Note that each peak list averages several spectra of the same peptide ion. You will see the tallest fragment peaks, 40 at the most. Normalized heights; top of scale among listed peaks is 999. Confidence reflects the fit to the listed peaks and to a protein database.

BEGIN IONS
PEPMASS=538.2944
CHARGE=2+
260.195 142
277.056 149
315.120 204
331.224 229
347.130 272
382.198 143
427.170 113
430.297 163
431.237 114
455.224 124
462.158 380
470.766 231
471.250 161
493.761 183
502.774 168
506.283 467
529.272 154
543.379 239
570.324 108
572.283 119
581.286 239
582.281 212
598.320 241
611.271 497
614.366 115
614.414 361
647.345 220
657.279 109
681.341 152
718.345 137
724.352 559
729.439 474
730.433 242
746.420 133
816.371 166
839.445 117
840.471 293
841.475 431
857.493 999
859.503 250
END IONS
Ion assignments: 260.195 -> y2 +IK, 331.224 -> y3 +A, 430.297 -> y4 +V, 543.379 -> y5 +L, 614.414 -> y6 +A, 729.439 -> y7 +D, 857.493 -> y8 +Q, 502.774 -> y9++ +M(+15.99), 347.130 -> b3 +AM(+15.99)Q, 462.158 -> b4 +D, 816.371 -> b8, 840.471 -> y8-NH3, 470.766 -> y9-CH4SO++, 493.761 -> y9-H2O++, 582.281 -> b6-CH4SO, 681.341 -> b7-CH4SO, 506.283 -> precursor-CH4SO++, 529.272 -> precursor-H2O++, 315.120 -> int. QDA, 730.433 -> y7 isotope
First choice: AM(+15.99)QDALVAIK (very strong)
PTMs: oxidation on M2
Monoisotopic mass: 1074.5743 Da
Explained intensity: 58%
Bonds covered: 8 of 9

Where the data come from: Organism(s): Zea mays. Fragmentation: CID.